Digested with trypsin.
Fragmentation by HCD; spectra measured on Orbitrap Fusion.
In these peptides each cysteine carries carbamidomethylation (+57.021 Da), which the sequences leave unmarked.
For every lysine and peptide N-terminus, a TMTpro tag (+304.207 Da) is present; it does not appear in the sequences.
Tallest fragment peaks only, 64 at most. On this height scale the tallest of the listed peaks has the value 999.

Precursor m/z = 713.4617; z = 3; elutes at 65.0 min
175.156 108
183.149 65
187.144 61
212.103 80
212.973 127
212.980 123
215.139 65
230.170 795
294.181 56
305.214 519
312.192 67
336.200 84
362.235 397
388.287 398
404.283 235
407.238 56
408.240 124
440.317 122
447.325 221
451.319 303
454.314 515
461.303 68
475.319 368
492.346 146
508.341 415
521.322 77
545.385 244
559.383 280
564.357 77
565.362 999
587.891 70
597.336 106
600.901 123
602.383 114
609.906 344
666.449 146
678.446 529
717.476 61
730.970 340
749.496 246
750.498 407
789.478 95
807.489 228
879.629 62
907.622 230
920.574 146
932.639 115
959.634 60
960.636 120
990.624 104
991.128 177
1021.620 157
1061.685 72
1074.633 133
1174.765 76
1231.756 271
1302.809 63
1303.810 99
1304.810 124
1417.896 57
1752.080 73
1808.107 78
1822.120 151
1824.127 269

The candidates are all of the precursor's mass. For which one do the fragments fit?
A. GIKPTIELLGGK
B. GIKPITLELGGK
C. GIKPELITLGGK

The answer is B.

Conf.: very high
Fragment annotation:
m/z 187.144: internal-IT-CO
m/z 215.139: internal-IT
m/z 294.181: internal-PIT-H2O
m/z 305.214: tag ion
m/z 312.192: internal-PIT
m/z 362.235: b1+
m/z 447.325: a2+
m/z 451.319: y1+
m/z 454.314: b3++
m/z 475.319: b2+
m/z 508.341: y2+
m/z 559.383: b5++
m/z 565.362: y3+
m/z 600.901: b6-H2O++
m/z 609.906: b6++
m/z 666.449: b7++
m/z 678.446: y4+
m/z 730.970: b8++
m/z 789.478: y5-H2O+
m/z 807.489: y5+
m/z 879.629: a3+
m/z 907.622: b3+
m/z 920.574: y6+
m/z 1021.620: y7+
m/z 1231.756: y9+